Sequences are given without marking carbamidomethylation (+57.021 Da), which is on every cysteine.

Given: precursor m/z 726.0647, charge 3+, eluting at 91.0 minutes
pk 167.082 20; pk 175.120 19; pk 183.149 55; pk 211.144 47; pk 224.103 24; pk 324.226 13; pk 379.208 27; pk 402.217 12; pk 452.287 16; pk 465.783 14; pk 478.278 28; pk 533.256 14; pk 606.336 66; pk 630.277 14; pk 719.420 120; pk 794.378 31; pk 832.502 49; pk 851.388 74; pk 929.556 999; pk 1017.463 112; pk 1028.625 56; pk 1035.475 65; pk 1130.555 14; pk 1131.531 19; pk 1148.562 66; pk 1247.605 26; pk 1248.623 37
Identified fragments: y1 175.12; y3 379.21; y4 478.28; y5 606.34; y6 719.42; y7 832.50; y8 929.56; y9 1028.63; b3 402.22; b4 533.26; b6 794.38; b7 851.39; b9 1035.48; b10 1148.56; b5-NH3 630.28; b9-H2O 1017.46; b10-H2O 1130.56; b10-NH3 1131.53; int PL-CO 183.15; int PL 211.14; int PLL 324.23; int PLLQ 452.29
ID: KCIMNFGPSLVPLLQVGFR
Probability correct: 99%
Modifications: only the fixed ones
Molecular formula: C100H162N26O24S2
Calculated mass: 2175.1697 Da
Matched intensity: 94%
Bonds covered: 13 of 18
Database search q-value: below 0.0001
From protein: Glycosyl transferase family 1 domain-containing protein (SMACR_05699, A0A8S8ZNX9)
Species: Sordaria macrospora
Measured neutral mass: 2175.172 Da

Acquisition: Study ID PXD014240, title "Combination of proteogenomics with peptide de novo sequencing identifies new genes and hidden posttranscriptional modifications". The sample analysed here came from Sordaria macrospora. Recorded for this sample: strain: R19027 (wild type); genotype: wild type; genome: PRJNA391581; material: mycelium; time: 7 days; medium: BMM liquid medium; method: trypsin digestion, pH 8. Digest: trypsin.